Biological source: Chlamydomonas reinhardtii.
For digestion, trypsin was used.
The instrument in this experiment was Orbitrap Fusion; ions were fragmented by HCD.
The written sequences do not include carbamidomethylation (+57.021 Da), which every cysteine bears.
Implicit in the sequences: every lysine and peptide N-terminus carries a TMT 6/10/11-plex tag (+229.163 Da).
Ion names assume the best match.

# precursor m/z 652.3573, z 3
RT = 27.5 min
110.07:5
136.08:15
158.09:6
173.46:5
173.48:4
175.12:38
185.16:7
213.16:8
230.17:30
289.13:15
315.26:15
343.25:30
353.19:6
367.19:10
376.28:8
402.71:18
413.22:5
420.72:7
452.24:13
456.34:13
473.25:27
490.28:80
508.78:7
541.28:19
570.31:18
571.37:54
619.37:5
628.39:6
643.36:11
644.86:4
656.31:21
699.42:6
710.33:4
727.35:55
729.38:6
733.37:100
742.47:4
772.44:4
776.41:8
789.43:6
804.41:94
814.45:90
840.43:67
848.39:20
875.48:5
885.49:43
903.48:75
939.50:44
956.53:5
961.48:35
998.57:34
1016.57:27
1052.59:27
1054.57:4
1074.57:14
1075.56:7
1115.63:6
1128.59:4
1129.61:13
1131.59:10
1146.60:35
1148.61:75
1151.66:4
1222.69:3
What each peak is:
175.12: y(1) +R
413.22: y(3) +TH
541.28: y(4) +Q
656.31: y(5) +D
727.35: y(6) +A
840.43: y(7) +L
420.72: y(7)^2+
939.50: y(8) +V
1052.59: y(9) +L
1151.66: y(10) +V
1222.69: y(11) +A
473.25: b(2) +QD
570.31: b(3) +P
733.37: b(4) +Y
804.41: b(5) +A
903.48: b(6) +V
1016.57: b(7) +L
1115.63: b(8) +V
158.09: y(1)-17
776.41: a(5)
875.48: a(6)
185.16: internal VL-28
213.16: internal VL
110.07: immonium H
136.08: immonium Y
230.17: intact tag
Peptide: QDPYAVLVLADQTHR
Estimated confidence: very strong, 99%
Other possibilities: none close
PTMs: only the fixed ones; Molecular formula: C84[13C]4H140N23[15N]O26; Monoisotopic mass: 1954.0475 Da; Explained intensity: 50%; Bond coverage: 12 of 14; Protein: Uncharacterized protein (CHLRE_17g705000v5, A8IPQ9); Location: 33-47; Species: Chlamydomonas reinhardtii; Residues whose order the peaks leave open: Q1-D2, T13-H14